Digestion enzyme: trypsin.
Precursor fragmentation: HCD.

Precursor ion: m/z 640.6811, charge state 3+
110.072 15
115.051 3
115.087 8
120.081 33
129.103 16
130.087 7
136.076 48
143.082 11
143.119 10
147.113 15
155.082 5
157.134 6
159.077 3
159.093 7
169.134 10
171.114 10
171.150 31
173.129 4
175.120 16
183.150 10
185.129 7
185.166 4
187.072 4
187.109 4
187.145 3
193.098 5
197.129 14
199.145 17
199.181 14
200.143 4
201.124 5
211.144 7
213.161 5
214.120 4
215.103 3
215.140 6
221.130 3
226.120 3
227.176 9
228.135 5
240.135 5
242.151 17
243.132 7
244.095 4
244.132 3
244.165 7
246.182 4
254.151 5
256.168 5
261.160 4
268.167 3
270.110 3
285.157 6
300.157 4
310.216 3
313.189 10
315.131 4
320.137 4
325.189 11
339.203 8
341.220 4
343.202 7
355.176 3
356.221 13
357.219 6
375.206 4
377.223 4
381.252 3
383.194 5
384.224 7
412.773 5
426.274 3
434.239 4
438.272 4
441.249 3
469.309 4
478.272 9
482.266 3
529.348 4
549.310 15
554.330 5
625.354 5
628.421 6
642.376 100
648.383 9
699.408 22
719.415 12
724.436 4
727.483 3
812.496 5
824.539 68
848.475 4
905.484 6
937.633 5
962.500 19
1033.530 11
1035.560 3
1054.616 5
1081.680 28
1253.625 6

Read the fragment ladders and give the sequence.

The precursor at m/z 640.6811, charge 3+, has a neutral mass of 1919.021 Da.

Take water plus a proton (19.018) as the start and read the y series from the C-terminus:
y1 147.113: +128.095 = K
y2 246.182: +99.069 = V
y3 377.223: +131.041 = M
y4 478.272: +101.049 = T
y5 549.310: +71.038 = A
y6 648.383: +99.073 = V
y7 719.415: +71.032 = A
y ion 905.484: +186.069 = maybe W, or A + D, or E + G; order not shown
y ion 962.500: +57.016 = G
y ion 1033.530: +71.030 = A
y ion 1253.625: +220.095 = maybe G + Y; order not shown
Taking the last y ion from MH+ leaves 666.40 = a stretch of undetermined residues

b ions in order from the N-terminus, measured from a proton (1.007):
b2 143.082: +142.075 = a gap consistent with A + A
b3 242.151: +99.069 = V
b4 313.189: +71.038 = A
b5 384.224: +71.035 = A
b7 554.330: +170.106 = maybe A + V, or G + L/I; order not shown
b9 724.436: +170.106 = maybe A + V, or G + L/I; order not shown

The complement of y 1253.625 lies 113.08 from b 554.330: L/I
The complement of y 1253.625 lies 57.02 from b 724.436: G
The complement of y 1033.530 lies 163.07 from b 724.436: Y

Result: <142.075>VAA<170.106>LGYAG<186.069>AVATMVK, incomplete where a mass is shown. Any L could be I.

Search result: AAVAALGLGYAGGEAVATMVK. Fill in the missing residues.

AA accounts for the 142.075 gap (calc. 142.074).
LG accounts for the 170.106 gap (calc. 170.106).
GE accounts for the 186.069 gap (calc. 186.064).
Total: 1919.019 Da calculated, 1919.021 Da from the precursor.

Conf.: firm
Marked peaks: {"y1 +K": 147.113, "y2 +V": 246.182, "y3 +M": 377.223, "y4 +T": 478.272, "y5 +A": 549.310, "y6 +V": 648.383, "y7 +A": 719.415, "y9 +GE": 905.484, "y10 +G": 962.500, "y11 +A": 1033.530, "y13 +GY": 1253.625, "b2 +AA": 143.082, "b3 +V": 242.151, "b4 +A": 313.189, "b5 +A": 384.224, "b7 +LG": 554.330, "b9 +LG": 724.436, "y1-18": 129.103, "y1-17": 130.087, "a2": 115.087, "internal-GLG": 228.135, "internal-GGE": 244.095, "internal-EAV": 300.157, "internal-AGGE": 315.131, "internal-LGLG": 341.220, "Imm-Y": 136.076}
Probable second peptide in the scan: VVGSLPVVGLIAR [z=2] - y1 175.120, b2 199.145, b3 256.168, b4 343.202, y5 529.348, y6 628.421, y7 727.483, y8 824.539, y11 1081.680